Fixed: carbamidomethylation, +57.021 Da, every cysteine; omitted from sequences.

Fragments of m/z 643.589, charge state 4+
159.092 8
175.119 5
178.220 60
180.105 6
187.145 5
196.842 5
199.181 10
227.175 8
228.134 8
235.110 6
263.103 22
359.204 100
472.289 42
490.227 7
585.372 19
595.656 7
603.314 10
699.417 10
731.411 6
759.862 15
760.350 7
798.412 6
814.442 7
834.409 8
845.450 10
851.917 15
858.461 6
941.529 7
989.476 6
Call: FDVQLK(+114.04)DLEK(+114.04)WQNNLLPSR - probable, 85% / none of these - unlikely, 15%
Modified residues: a diglycine remnant of ubiquitin on K6 and a diglycine remnant of ubiquitin on K10 | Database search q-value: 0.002 | Protein match: Small ribosomal subunit protein uS8 (RPS15A, P62244) | Residues: 79-97 | Observed mass: 2570.327 Da | Order taken from the database: F1-D2, V3-Q4, D7-W11, Q12-N13, P17-S18
Annotation: 159.092 (Imm-W), 175.119 (y(1)), 180.105 (y(3) 2+), 199.181 (int(LL-CO)), 227.175 (int(LL)), 228.134 (y(4)-NH3 2+), 235.110 (a(2)), 263.103 (b(2)), 359.204 (y(3)), 472.289 (y(4)), 490.227 (b(4)), 585.372 (y(5)), 603.314 (b(5)), 699.417 (y(6)), 845.450 (b(6)), 941.529 (y(8))

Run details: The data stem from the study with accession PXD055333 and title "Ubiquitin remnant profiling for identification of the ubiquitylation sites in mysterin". The specimen is from Homo sapiens. The sample: strain: HEK293T; material: cells; genotype: mysterin wild type overexpression; extract: K-ε-GG ubiquitin remnant peptide enrichment. Proteolytic enzyme: trypsin. Fragment spectra were generated by HCD and measured on Orbitrap Fusion Lumos.